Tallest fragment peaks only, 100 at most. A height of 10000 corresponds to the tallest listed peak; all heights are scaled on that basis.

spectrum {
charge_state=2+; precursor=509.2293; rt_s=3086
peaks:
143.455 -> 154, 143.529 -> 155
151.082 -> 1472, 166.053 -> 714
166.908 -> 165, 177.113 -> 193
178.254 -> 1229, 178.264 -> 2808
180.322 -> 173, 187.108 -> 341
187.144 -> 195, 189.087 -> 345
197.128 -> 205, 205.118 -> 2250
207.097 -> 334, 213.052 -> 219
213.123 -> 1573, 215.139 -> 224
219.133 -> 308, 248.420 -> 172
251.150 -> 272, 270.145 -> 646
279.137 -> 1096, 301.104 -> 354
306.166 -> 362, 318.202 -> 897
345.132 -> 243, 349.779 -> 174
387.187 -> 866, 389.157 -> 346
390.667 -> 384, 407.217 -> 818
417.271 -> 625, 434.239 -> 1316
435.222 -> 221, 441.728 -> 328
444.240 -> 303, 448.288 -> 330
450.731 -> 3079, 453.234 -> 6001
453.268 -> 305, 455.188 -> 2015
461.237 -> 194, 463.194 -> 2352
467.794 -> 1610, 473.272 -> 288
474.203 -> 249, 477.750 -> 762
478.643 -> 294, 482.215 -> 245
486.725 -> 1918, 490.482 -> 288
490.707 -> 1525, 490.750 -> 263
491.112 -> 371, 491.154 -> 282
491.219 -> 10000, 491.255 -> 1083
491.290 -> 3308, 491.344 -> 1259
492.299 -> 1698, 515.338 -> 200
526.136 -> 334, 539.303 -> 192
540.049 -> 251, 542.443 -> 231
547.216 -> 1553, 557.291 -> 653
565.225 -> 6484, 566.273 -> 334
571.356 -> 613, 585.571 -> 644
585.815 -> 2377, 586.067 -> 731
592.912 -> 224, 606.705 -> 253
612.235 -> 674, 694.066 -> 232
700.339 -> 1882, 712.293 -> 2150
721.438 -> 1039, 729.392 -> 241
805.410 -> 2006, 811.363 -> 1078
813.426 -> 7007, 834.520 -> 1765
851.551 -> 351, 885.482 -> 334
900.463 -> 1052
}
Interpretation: GEQSYFVST, probability 85%; or another sequence or form, probability 15%
Formula: C45H64N10O17
Calculated mass: 1016.4451 Da
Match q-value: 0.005
Protein match: Synemin (SYNM, O15061)
Location: 826-834
Protein's organism: Homo sapiens
Precursor neutral mass: 1016.444 Da
Ion assignments: 207.097: y2+, 306.166: y3+, 453.234: y4+, 565.225: b5+, 712.293: b6+, 811.363: b7+, 189.087: y2-H2O+, 435.222: y4-H2O+, 547.216: b5-H2O+

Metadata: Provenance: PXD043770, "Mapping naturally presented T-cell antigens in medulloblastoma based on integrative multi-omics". Taxonomy: Homo sapiens. Recorded for this sample: material: brain tumor tissue; clinical group: medulloblastoma; extract: HLA class I immunoprecipitation (W6/32). Data were acquired on peptides that had not been treated with a protease. The spectra come from Orbitrap Fusion Lumos, and fragmentation was by CID.